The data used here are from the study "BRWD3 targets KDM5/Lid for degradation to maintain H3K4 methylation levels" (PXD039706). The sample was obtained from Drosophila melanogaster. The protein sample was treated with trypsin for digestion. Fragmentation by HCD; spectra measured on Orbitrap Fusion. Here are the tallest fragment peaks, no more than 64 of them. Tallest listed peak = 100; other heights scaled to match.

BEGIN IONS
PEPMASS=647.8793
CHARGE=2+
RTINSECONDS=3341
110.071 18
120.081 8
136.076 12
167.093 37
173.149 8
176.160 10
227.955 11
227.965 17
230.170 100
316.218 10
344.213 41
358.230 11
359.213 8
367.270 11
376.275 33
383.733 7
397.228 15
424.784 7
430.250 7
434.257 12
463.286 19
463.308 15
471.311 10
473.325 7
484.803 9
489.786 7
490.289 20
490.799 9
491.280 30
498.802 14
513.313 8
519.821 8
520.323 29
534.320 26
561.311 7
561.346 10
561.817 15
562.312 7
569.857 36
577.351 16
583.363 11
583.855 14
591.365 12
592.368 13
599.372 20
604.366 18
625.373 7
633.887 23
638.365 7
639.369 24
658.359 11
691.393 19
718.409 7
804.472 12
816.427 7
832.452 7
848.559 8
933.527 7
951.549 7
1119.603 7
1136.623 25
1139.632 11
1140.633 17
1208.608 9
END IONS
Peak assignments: 376.275 = y1+, 463.308 = y2+, 577.351 = y3+, 691.393 = y4+, 804.472 = y5+, 951.549 = y6+, 344.213 = b1+, 491.280 = b2+, 604.366 = b3+, 718.409 = b4+, 832.452 = b5+, 933.527 = y6-H2O+, 316.218 = a1+, 463.286 = a2+, 639.369 = p-NH3++, 120.081 = imm. F, 230.170 = whole tag
Top candidate: [+229.1629]-NFLNNSK[+229.1629] - confident
Calculated monoisotopic mass: 1293.7447 Da | Error: -0.5 ppm | Matched intensity: 38% | Observed mass: 1293.744 Da